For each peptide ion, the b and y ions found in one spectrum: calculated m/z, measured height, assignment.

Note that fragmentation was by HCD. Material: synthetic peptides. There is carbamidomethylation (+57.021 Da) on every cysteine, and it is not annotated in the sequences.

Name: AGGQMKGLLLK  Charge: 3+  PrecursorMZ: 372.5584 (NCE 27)
ion at 129.066, 0.08 b2+
ion at 147.113, 0.23 y1+
ion at 186.087, 0.06 b3+
ion at 260.197, 0.14 y2+
ion at 373.281, 0.05 y3+
ion at 401.765, 0.02 y7++
ion at 465.794, 0.02 y8++
ion at 494.305, 0.20 y9++
ion at 522.815, 1.00 y10++
ion at 543.386, 0.14 y5+
ion at 630.303, 0.01 b7+
ion at 671.481, 0.14 y6+
ion at 743.387, 0.03 b8+
ion at 802.522, 0.14 y7+
ion at 856.471, 0.01 b9+

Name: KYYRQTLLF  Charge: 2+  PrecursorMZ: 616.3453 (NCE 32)
ion at 166.086, 0.41 y1+
ion at 279.170, 0.40 y2+
ion at 292.166, 0.05 b2+
ion at 370.198, 0.02 b5++
ion at 420.722, 0.26 b6++
ion at 477.264, 1.00 b7++
ion at 533.806, 0.61 b8++
ion at 611.330, 0.07 b4+
ion at 739.389, 0.05 b5+
ion at 777.462, 0.07 y6+
ion at 840.436, 0.16 b6+
ion at 940.525, 0.43 y7+
ion at 953.520, 0.69 b7+
ion at 1066.604, 0.25 b8+
ion at 1103.588, 0.49 y8+

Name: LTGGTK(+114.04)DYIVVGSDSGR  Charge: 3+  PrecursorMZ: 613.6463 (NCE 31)
ion at 175.119, 0.02 y1+
ion at 215.139, 0.11 b2+
ion at 319.172, 0.18 y3+
ion at 339.164, 0.03 y7++
ion at 430.230, 0.01 b5+
ion at 434.199, 0.05 y4+
ion at 475.733, 0.02 b8++
ion at 521.231, 0.17 y5+
ion at 532.275, 0.02 b9++
ion at 578.253, 1.00 y6+
ion at 581.809, 0.01 b10++
ion at 672.367, 0.03 b6+
ion at 677.321, 0.71 y7+
ion at 705.355, 0.01 y12++
ion at 755.878, 0.01 y13++
ion at 776.390, 0.34 y8+
ion at 787.394, 0.03 b7+
ion at 804.399, 0.02 b15++
ion at 812.900, 0.02 y15++
ion at 863.424, 0.02 y16++
ion at 889.474, 0.04 y9+
ion at 950.458, 0.18 b8+
ion at 1052.537, 0.02 y10+
ion at 1063.542, 0.19 b9+
ion at 1162.610, 0.07 b10+
ion at 1167.564, 0.02 y11+

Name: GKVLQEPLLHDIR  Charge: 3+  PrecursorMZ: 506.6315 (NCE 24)
ion at 175.119, 0.04 y1+
ion at 186.124, 0.45 b2+
ion at 270.648, 0.14 y4++
ion at 285.192, 0.19 b3+
ion at 288.203, 0.49 y2+
ion at 327.190, 0.09 y5++
ion at 328.192, 0.03 b6++
ion at 376.719, 0.05 b7++
ion at 398.276, 0.09 b4+
ion at 403.230, 0.09 y3+
ion at 432.259, 0.27 y7++
ion at 433.261, 0.01 b8++
ion at 489.803, 0.03 b9++
ion at 496.780, 0.06 y8++
ion at 526.335, 0.04 b5+
ion at 540.289, 0.27 y4+
ion at 558.332, 0.04 b10++
ion at 560.809, 0.22 y9++
ion at 615.846, 0.39 b11++
ion at 617.351, 0.71 y10++
ion at 653.373, 0.14 y5+
ion at 655.377, 0.13 b6+
ion at 666.885, 1.00 y11++
ion at 752.430, 0.03 b7+
ion at 766.457, 0.04 y6+
ion at 863.510, 0.25 y7+
ion at 865.514, 0.14 b8+
ion at 978.598, 0.05 b9+
ion at 992.552, 0.08 y8+
ion at 1120.611, 0.04 y9+

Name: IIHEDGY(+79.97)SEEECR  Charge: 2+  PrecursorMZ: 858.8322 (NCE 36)
ion at 175.119, 0.10 y1+
ion at 335.150, 0.25 y2+
ion at 364.234, 0.40 b3+
ion at 464.192, 0.07 y3+
ion at 593.235, 0.07 y4+
ion at 608.304, 0.06 b5+
ion at 745.748, 1.00 y11++
ion at 802.290, 0.07 y12++
ion at 809.309, 0.16 y6+
ion at 1109.360, 0.56 y8+
ion at 1224.387, 0.67 y9+
ion at 1353.430, 0.24 y10+

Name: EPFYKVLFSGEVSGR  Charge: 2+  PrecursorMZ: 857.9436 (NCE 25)
ion at 175.119, 0.14 y1+
ion at 319.172, 0.07 y3+
ion at 418.241, 0.14 y4+
ion at 537.234, 0.21 b4+
ion at 589.830, 0.14 y11++
ion at 604.305, 0.21 y6+
ion at 665.329, 0.14 b5+
ion at 671.362, 0.14 y12++
ion at 691.337, 0.57 y7+
ion at 744.896, 0.29 y13++
ion at 764.398, 0.21 b6+
ion at 793.422, 0.79 y14++
ion at 838.405, 0.79 y8+
ion at 877.482, 0.21 b7+
ion at 951.489, 1.00 y9+
ion at 1024.550, 0.14 b8+
ion at 1050.558, 0.79 y10+
ion at 1178.653, 0.36 y11+
ion at 1341.716, 0.14 y12+

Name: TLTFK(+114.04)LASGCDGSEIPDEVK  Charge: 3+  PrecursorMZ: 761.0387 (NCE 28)
ion at 147.113, 0.12 y1+
ion at 215.139, 0.36 b2+
ion at 246.181, 0.08 y2+
ion at 294.155, 0.02 y5++
ion at 316.187, 0.09 b3+
ion at 375.224, 0.03 y3+
ion at 490.251, 0.03 y4+
ion at 587.304, 1.00 y5+
ion at 700.388, 0.19 y6+
ion at 705.393, 0.08 b5+
ion at 818.477, 0.04 b6+
ion at 829.430, 0.13 y7+
ion at 909.931, 0.12 y16++
ion at 916.462, 0.08 y8+
ion at 973.484, 0.20 y9+
ion at 976.546, 0.03 b8+
ion at 983.465, 0.13 y17++
ion at 1033.989, 0.17 y18++
ion at 1088.511, 0.15 y10+
ion at 1305.563, 0.09 y12+
ion at 1392.595, 0.08 y13+
ion at 1463.632, 0.10 y14+
ion at 1576.716, 0.05 y15+

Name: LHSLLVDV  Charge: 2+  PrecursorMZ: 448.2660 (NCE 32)
ion at 118.086, 0.85 y1+
ion at 233.113, 1.00 y2+
ion at 251.150, 0.64 b2+
ion at 332.182, 0.03 y3+
ion at 338.182, 0.43 b3+
ion at 451.266, 0.59 b4+
ion at 564.350, 0.90 b5+
ion at 663.419, 0.27 b6+
ion at 778.446, 0.28 b7+
ion at 782.441, 0.03 y7+

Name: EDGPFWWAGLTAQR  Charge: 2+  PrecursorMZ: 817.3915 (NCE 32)
ion at 175.119, 0.10 y1+
ion at 303.178, 0.03 y2+
ion at 374.215, 0.07 y3+
ion at 475.262, 0.16 y4+
ion at 546.219, 0.03 b5+
ion at 588.346, 0.05 y5+
ion at 645.368, 0.49 y6+
ion at 666.846, 0.03 y11++
ion at 695.357, 0.02 y12++
ion at 716.405, 0.76 y7+
ion at 732.299, 0.06 b6+
ion at 902.484, 1.00 y8+
ion at 918.378, 0.01 b7+
ion at 1088.564, 0.42 y9+
ion at 1235.632, 0.08 y10+
ion at 1332.685, 0.02 y11+
ion at 1389.706, 0.02 y12+

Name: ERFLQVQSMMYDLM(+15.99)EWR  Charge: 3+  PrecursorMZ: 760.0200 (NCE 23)
ion at 175.119, 0.26 y1+
ion at 337.685, 0.09 b5++
ion at 361.198, 0.19 y2+
ion at 375.684, 0.09 y5++
ion at 387.219, 0.15 b6++
ion at 451.248, 0.15 b7++
ion at 490.241, 0.21 y3+
ion at 494.764, 0.49 b8++
ion at 514.729, 0.32 y7++
ion at 546.303, 0.13 b4+
ion at 580.249, 0.23 y8++
ion at 625.805, 0.32 b10++
ion at 637.276, 0.36 y4+
ion at 645.769, 0.11 y9++
ion at 674.362, 0.38 b5+
ion at 689.285, 0.06 y10++
ion at 750.360, 0.32 y5+
ion at 753.315, 0.11 y11++
ion at 764.850, 0.19 b12++
ion at 773.430, 0.26 b6+
ion at 821.392, 0.11 b13++
ion at 865.387, 0.66 y6+
ion at 894.910, 0.06 b14++
ion at 901.489, 0.23 b7+
ion at 959.431, 0.09 b15++
ion at 988.521, 0.21 b8+
ion at 1028.451, 1.00 y7+
ion at 1052.470, 0.02 b16++
ion at 1119.562, 0.32 b9+
ion at 1159.491, 0.53 y8+
ion at 1250.602, 0.23 b10+
ion at 1290.532, 0.11 y9+
ion at 1377.564, 0.21 y10+

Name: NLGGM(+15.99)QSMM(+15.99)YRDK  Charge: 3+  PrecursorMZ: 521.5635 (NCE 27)
ion at 147.113, 0.03 y1+
ion at 228.134, 0.11 b2+
ion at 262.140, 0.01 y2+
ion at 473.710, 0.01 y7++
ion at 489.213, 0.03 b5+
ion at 537.739, 0.03 y8++
ion at 581.304, 0.02 y4+
ion at 611.257, 0.02 y9++
ion at 639.767, 0.08 y10++
ion at 668.278, 1.00 y11++
ion at 724.820, 0.04 y12++
ion at 728.340, 0.02 y5+
ion at 859.380, 0.02 y6+
ion at 946.412, 0.02 y7+
ion at 1074.471, 0.01 y8+

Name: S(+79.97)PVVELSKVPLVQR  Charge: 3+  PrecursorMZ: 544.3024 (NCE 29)
ion at 175.119, 0.05 y1+
ion at 306.695, 0.58 y5++
ion at 356.229, 0.08 y6++
ion at 364.127, 0.05 b3+
ion at 402.246, 0.07 y3+
ion at 515.330, 0.08 y4+
ion at 520.335, 0.08 y9++
ion at 584.856, 0.17 y10++
ion at 612.383, 1.00 y5+
ion at 634.390, 0.45 y11++
ion at 683.924, 0.17 y12++
ion at 711.451, 0.12 y6+
ion at 732.451, 0.05 y13++
ion at 926.578, 0.03 y8+

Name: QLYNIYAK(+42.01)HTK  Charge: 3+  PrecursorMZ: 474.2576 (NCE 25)
ion at 147.113, 0.06 y1+
ion at 193.113, 0.02 y3++
ion at 242.150, 0.09 b2+
ion at 248.160, 0.15 y2+
ion at 278.166, 0.04 y4++
ion at 313.685, 0.21 y5++
ion at 385.219, 0.18 y3+
ion at 395.216, 0.69 y6++
ion at 405.213, 0.05 b3+
ion at 451.758, 0.46 y7++
ion at 508.780, 0.69 y8++
ion at 519.256, 0.13 b4+
ion at 555.325, 0.30 y4+
ion at 590.311, 1.00 y9++
ion at 626.362, 0.98 y5+
ion at 632.340, 0.10 b5+
ion at 637.830, 0.03 b10++
ion at 646.854, 0.10 y10++
ion at 789.425, 0.66 y6+
ion at 795.404, 0.01 b6+
ion at 866.441, 0.01 b7+
ion at 902.509, 0.09 y7+
ion at 1016.552, 0.03 y8+